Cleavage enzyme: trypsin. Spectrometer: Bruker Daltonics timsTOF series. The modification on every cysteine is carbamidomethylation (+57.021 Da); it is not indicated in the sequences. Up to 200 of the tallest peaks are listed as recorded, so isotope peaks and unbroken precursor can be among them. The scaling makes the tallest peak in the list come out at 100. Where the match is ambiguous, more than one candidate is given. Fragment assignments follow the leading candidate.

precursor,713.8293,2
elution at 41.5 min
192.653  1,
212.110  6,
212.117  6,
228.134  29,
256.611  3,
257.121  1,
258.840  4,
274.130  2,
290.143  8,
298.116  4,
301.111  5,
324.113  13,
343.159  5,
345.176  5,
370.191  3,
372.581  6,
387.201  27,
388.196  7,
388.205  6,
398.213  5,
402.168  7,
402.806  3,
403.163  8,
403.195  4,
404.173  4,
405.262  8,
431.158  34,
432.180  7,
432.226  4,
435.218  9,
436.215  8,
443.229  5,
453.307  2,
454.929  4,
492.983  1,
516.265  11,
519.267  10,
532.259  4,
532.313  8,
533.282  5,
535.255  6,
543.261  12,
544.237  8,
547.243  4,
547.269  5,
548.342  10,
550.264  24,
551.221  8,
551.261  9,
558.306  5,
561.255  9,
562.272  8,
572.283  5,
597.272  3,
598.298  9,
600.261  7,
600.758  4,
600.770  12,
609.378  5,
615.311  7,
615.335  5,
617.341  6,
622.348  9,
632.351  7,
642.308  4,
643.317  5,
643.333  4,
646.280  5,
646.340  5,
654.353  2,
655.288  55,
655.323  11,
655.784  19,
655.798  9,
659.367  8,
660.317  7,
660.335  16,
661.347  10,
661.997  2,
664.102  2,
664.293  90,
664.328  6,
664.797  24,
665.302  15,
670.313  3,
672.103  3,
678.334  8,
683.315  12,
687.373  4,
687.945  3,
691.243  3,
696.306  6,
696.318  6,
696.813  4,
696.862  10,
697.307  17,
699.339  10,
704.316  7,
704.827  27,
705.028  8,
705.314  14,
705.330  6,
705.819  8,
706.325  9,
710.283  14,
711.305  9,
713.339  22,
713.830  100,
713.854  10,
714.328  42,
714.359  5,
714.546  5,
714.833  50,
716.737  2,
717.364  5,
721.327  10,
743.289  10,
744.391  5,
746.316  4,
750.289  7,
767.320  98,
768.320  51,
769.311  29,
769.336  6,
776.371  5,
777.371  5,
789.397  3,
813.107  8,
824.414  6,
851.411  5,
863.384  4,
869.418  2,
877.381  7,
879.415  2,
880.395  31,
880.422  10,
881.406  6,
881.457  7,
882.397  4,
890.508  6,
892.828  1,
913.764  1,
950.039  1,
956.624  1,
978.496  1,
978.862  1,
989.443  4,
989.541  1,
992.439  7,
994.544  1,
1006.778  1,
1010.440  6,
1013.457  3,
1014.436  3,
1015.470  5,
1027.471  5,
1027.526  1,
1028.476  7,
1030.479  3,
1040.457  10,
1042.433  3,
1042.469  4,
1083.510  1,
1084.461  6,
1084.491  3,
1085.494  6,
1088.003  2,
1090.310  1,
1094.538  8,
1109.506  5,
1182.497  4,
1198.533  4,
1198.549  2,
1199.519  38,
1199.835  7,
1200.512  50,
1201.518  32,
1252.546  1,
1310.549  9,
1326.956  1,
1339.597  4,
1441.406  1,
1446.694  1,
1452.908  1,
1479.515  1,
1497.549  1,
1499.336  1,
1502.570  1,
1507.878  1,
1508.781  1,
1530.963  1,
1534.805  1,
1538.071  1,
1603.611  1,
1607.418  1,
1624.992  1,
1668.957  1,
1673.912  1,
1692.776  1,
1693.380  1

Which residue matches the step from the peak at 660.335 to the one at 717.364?
The observed gap, 57.029, agrees with the residue mass of glycine (G), 57.021.

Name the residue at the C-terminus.
R (arginine).

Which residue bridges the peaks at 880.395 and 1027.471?
A gap of 147.076 fits phenylalanine (F), residue mass 147.068.

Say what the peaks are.
713.830 [p++], 767.320 [y6], 664.293 [y11++], 655.288 [y11-H2O++], 768.320 [y6 isotope], 714.833 [p++ 2nd isotope], 1200.512 [y10 isotope], 714.328 [p++ isotope], 1199.519 [y10], 1201.518 [y10 2nd isotope], 880.395 [y7], 228.134 [b2], 704.827 [p-H2O++], 387.201 [y3], 550.264 [y4], 664.797 [y11++ isotope], 655.784 [y11-H2O++ isotope], 660.335 [b6], 665.302 [y11++ 2nd isotope], 710.283 [y5], 705.314 [p-NH3++], 1040.457 [b9], 699.339 [b7-H2O], 706.325 [p-NH3++ 2nd isotope], 1310.549 [y11-NH3], 290.143 [y2], 705.819 [p-NH3++ isotope], 750.289 [y6-NH3], 877.381 [b8], 600.261 [y10++], 881.406 [y7 isotope], 388.205 [y3 isotope], 705.330 [p-H2O++ isotope], 1010.440 [y8-NH3], 717.364 [b7], 1027.471 [y8], 643.317 [b6-NH3], 343.159 [b3], 532.259 [y4-H2O], 1182.497 [y10-NH3], 600.758 [y10++ isotope], 863.384 [y7-NH3], 547.243 [b5], 1084.491 [y9], 1252.546 [b11]

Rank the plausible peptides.
VQN(+0.98)GFLGCYPDR
Est. probability: 0.98